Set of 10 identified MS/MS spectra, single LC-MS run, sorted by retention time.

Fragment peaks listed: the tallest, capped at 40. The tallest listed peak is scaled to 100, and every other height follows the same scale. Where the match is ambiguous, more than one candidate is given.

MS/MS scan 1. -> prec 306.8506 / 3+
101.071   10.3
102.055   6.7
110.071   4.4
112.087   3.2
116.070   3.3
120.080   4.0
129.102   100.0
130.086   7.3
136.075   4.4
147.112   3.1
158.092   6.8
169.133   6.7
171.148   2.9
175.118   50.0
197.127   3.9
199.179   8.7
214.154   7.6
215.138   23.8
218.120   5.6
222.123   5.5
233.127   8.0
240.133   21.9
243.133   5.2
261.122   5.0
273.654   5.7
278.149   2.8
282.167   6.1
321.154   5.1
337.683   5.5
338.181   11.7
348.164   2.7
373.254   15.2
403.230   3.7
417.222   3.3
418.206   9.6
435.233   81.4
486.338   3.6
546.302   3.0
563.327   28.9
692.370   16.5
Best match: ILEKPYR 99%
Peaks accounted for:
102.055 → imm(E)
112.087 → imm(R-NH3)
136.075 → imm(Y)
158.092 → y1-NH3
175.118 → y1
199.179 → a2
215.138 → internal-LE-CO
218.120 → y3 2+
233.127 → internal-PY-CO
243.133 → internal-LE
261.122 → internal-PY
273.654 → y4-NH3 2+
282.167 → y4 2+
321.154 → y2-NH3
337.683 → y5-H2O 2+
338.181 → y2
403.230 → y6 2+
417.222 → y3-H2O
418.206 → y3-NH3
435.233 → y3
546.302 → y4-NH3
563.327 → y4
692.370 → y5

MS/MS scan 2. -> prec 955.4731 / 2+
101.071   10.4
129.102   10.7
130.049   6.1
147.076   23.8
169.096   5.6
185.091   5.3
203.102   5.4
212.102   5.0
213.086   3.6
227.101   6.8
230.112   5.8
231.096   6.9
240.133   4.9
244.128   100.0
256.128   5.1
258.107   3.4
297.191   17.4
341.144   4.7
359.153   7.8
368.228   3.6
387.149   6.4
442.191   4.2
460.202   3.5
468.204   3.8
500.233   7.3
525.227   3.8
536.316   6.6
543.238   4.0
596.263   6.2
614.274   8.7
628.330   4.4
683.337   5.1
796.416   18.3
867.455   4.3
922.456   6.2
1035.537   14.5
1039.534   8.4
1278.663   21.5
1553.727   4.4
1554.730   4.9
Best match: TEQTTAPAAPAKPSSDIPQ 90%
Peaks accounted for:
101.071 → imm(Q)
130.049 → y1-NH3
147.076 → y1
169.096 → internal-AP
185.091 → internal-PS
203.102 → a2
212.102 → internal-QT-H2O
213.086 → b2-H2O
227.101 → y2-NH3
230.112 → internal-QT
231.096 → b2
240.133 → internal-APA
244.128 → y2
258.107 → internal-EQ
297.191 → internal-PAK
341.144 → b3-H2O
359.153 → b3
368.228 → internal-APAK
387.149 → internal-PSSD
442.191 → b4-H2O
460.202 → b4
500.233 → internal-PSSDI
536.316 → internal-PAAPAK
543.238 → b5-H2O
614.274 → b6-H2O
1039.534 → y10
1278.663 → y13
1553.727 → b16
1554.730 → b16 M+1

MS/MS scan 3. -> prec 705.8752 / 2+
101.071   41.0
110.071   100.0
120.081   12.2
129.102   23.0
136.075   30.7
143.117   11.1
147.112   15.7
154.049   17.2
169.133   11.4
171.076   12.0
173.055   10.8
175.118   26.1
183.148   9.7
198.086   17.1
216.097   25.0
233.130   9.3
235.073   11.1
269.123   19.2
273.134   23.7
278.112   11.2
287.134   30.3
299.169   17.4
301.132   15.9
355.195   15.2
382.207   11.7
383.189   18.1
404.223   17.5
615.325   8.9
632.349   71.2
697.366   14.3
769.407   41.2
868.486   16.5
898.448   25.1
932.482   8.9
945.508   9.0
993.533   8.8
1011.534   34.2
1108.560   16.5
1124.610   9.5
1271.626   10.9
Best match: QSAILEHPVFNR 99%
Peaks accounted for:
101.071 → a1
110.071 → imm(H)
120.081 → imm(F)
175.118 → y1
198.086 → b2-H2O
216.097 → b2
269.123 → b3-H2O
287.134 → b3
382.207 → b4-H2O
383.189 → b4-NH3
615.325 → y5-NH3
632.349 → y5
697.366 → precursor-NH3 2+
769.407 → y6
898.448 → y7
1011.534 → y8
1124.610 → y9

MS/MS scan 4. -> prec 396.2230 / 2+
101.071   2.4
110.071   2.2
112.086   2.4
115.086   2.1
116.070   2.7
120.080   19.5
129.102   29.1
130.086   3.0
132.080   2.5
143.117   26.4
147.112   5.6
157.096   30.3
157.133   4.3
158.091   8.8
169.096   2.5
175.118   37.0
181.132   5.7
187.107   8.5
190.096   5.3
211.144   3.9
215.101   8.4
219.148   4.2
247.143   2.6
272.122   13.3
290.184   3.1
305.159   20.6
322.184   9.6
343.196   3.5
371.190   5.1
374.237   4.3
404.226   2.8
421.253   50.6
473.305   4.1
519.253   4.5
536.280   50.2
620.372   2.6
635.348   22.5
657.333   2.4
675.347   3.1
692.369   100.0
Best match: VGVDVFR 99%
Peaks accounted for:
112.086 → imm(R-NH3)
120.080 → imm(F)
129.102 → a2
157.096 → b2
158.091 → y1-NH3
175.118 → y1
187.107 → internal-VD-CO
215.101 → internal-VD
219.148 → internal-VF-CO
247.143 → internal-VF
272.122 → internal-GVD
305.159 → y2-NH3
322.184 → y2
343.196 → a4
371.190 → b4
404.226 → y3-NH3
421.253 → y3
519.253 → y4-NH3
536.280 → y4
635.348 → y5
675.347 → y6-NH3
692.369 → y6

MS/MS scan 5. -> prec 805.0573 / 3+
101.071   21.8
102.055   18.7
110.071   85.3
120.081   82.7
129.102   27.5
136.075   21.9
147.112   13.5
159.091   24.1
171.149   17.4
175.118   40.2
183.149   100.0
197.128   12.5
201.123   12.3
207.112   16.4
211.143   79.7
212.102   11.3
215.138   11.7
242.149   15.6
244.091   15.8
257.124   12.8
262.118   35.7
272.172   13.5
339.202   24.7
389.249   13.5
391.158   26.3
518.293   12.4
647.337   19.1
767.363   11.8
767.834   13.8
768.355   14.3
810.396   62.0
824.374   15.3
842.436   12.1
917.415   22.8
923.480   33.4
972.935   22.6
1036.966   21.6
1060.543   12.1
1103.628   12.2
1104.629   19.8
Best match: LPIQQWLDEDDHLYEETLR 99%
Peaks accounted for:
101.071 → imm(Q)
102.055 → imm(E)
110.071 → imm(H)
136.075 → imm(Y)
159.091 → imm(W)
175.118 → y1
183.149 → a2
197.128 → internal-TL-H2O
211.143 → b2
215.138 → internal-TL
242.149 → internal-IQ
257.124 → internal-QQ
339.202 → internal-PIQ
389.249 → y3
518.293 → y4
647.337 → y5
767.363 → y18 3+
767.834 → y12 2+
810.396 → y6
824.374 → y13 2+
917.415 → y14 2+
923.480 → y7
972.935 → y15-NH3 2+
1036.966 → y16-NH3 2+
1060.543 → y8

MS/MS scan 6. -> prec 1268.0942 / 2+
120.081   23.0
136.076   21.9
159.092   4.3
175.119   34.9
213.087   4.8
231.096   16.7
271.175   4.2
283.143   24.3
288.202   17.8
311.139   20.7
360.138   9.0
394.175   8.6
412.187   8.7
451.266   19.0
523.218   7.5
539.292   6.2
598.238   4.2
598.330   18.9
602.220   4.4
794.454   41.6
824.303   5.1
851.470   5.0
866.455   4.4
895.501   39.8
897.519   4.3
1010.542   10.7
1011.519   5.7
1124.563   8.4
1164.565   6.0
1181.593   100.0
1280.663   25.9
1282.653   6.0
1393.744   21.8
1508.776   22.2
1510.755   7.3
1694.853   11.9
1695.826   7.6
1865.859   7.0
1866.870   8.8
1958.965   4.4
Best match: FYTEEGNWDLVGNDTPVFYLR 99%
Peaks accounted for:
120.081 → imm(F)
136.076 → imm(Y)
159.092 → imm(W)
175.119 → y1
213.087 → internal-TE-H2O
231.096 → internal-TE
271.175 → y2-NH3
283.143 → a2
288.202 → y2
311.139 → b2
360.138 → internal-TEE
394.175 → b3-H2O
412.187 → b3
451.266 → y3
523.218 → b4-H2O
598.330 → y4
794.454 → y6
824.303 → b7-NH3
895.501 → y7
1124.563 → y9
1164.565 → y10-NH3
1181.593 → y10
1280.663 → y11
1393.744 → y12
1508.776 → y13
1694.853 → y14

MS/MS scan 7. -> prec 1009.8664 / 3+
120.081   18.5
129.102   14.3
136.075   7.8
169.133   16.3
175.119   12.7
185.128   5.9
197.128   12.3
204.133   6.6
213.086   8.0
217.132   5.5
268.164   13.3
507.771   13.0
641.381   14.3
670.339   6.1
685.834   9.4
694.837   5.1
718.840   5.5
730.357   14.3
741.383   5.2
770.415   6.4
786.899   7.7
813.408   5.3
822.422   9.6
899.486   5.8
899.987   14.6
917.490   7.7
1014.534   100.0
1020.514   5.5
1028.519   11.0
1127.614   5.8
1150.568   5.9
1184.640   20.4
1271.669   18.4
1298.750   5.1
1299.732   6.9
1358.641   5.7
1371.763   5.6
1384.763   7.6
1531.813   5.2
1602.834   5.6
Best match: KTDPDIAAM(ox)IGTSAALAISGIPFEGPIGAAR 99%
Peaks accounted for:
120.081 → imm(F)
175.119 → y1
185.128 → internal-IA
213.086 → internal-DP
268.164 → internal-GIP
507.771 → y10 2+
641.381 → y7
670.339 → b6
685.834 → b14-H2O 2+
694.837 → b14 2+
730.357 → b15 2+
741.383 → b7
770.415 → y8
786.899 → b16 2+
813.408 → b17-H2O 2+
822.422 → b17 2+
899.486 → y19 2+
917.490 → y9
1014.534 → y10
1127.614 → y11
1184.640 → y12
1271.669 → y13
1384.763 → y14

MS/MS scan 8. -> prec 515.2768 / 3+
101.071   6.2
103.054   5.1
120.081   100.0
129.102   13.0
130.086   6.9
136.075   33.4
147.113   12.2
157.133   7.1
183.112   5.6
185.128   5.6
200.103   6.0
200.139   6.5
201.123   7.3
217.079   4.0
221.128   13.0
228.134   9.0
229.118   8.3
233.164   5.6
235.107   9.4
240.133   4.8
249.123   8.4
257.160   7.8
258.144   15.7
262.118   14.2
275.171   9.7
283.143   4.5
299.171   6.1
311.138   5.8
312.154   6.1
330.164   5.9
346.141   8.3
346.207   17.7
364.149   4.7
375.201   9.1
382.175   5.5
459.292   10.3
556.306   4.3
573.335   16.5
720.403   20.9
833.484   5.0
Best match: LDTFYALFNLAQK 99%
Peaks accounted for:
101.071 → imm(Q)
120.081 → imm(F)
129.102 → y1-H2O
130.086 → y1-NH3
136.075 → imm(Y)
147.113 → y1
157.133 → internal-AL-CO
185.128 → internal-AL
200.103 → internal-AQ
200.139 → internal-NL-CO
201.123 → a2
221.128 → internal-TF-CO
228.134 → internal-NL
229.118 → b2
235.107 → internal-YA
249.123 → internal-TF
257.160 → y2-H2O
258.144 → y2-NH3
262.118 → internal-FN
275.171 → y2
283.143 → internal-FY-CO
299.171 → internal-NLA
311.138 → internal-FY
312.154 → b3-H2O
330.164 → b3
346.141 → internal-DTF-H2O
346.207 → y3
364.149 → internal-DTF
375.201 → internal-LFN
382.175 → internal-FYA
459.292 → y4
556.306 → y5-NH3
573.335 → y5
720.403 → y6
833.484 → y7

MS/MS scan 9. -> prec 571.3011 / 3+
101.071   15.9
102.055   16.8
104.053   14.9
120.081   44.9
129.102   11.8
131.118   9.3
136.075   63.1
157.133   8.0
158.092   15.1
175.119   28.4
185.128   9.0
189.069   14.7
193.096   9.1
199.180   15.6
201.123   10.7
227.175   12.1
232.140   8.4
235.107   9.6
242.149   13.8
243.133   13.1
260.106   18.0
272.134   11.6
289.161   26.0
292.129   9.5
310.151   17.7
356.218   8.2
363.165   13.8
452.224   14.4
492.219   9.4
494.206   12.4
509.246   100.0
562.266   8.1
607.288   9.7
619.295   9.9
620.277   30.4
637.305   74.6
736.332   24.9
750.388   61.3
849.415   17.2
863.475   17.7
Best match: MGAYAIELLLQGYGGR 90%
Peaks accounted for:
101.071 → imm(Q)
102.055 → imm(E)
104.053 → imm(M)
136.075 → imm(Y)
157.133 → internal-AI-CO
158.092 → y1-NH3
175.119 → y1
185.128 → internal-AI
189.069 → b2
199.180 → internal-LL-CO
227.175 → internal-LL
232.140 → y2
235.107 → internal-AY
242.149 → internal-LQ
243.133 → internal-IE
260.106 → b3
272.134 → y3-NH3
289.161 → y3
292.129 → internal-GAY
356.218 → internal-IEL
363.165 → internal-GAYA
452.224 → y4
492.219 → y5-NH3
494.206 → b5
509.246 → y5
607.288 → b6
620.277 → y6-NH3
637.305 → y6
736.332 → b7
750.388 → y7
849.415 → b8
863.475 → y8

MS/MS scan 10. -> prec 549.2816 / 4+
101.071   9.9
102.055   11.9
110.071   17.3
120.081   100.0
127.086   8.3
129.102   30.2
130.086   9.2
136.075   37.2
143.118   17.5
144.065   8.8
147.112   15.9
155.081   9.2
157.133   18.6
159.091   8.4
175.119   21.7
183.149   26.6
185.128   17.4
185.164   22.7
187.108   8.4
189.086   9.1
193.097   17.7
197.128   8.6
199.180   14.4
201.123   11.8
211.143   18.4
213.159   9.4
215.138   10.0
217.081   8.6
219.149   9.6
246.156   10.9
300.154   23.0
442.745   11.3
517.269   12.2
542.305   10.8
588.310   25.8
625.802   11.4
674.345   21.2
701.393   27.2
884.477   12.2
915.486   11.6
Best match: DTFVGPTLIAFSHEHPGAAAR 90%
Peaks accounted for:
102.055 → imm(E)
110.071 → imm(H)
120.081 → imm(F)
175.119 → y1
189.086 → a2
217.081 → b2
246.156 → y2
542.305 → y6
625.802 → y12 2+

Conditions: Cleavage enzyme: trypsin. For these measurements the instrument was Q Exactive HF and fragmentation was done by HCD.